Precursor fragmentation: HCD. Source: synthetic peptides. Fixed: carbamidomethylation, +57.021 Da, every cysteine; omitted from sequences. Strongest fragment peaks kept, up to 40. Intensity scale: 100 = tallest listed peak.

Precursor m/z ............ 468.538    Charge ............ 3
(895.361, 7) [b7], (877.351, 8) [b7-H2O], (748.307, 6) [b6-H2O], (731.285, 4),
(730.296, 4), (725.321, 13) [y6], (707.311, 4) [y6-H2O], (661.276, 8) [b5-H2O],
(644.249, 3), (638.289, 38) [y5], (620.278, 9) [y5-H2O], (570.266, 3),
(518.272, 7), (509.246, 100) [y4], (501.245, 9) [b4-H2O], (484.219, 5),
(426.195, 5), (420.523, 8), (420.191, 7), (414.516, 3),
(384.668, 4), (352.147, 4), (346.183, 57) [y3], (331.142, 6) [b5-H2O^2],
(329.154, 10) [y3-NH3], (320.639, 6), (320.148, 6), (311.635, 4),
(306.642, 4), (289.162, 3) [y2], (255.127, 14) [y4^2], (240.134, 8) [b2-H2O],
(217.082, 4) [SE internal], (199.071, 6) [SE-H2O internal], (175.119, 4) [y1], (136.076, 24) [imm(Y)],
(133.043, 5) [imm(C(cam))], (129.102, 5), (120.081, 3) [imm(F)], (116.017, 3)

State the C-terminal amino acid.
Arginine, i.e. R.

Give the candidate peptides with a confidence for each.
1. EKFNCSEYGNR (99%)

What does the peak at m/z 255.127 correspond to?
For m/z 255.127, the assignment is y4^2: the last 4 residues (YGNR), charge 2+.

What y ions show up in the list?
y1, y2, y3, y4, y5 and y6.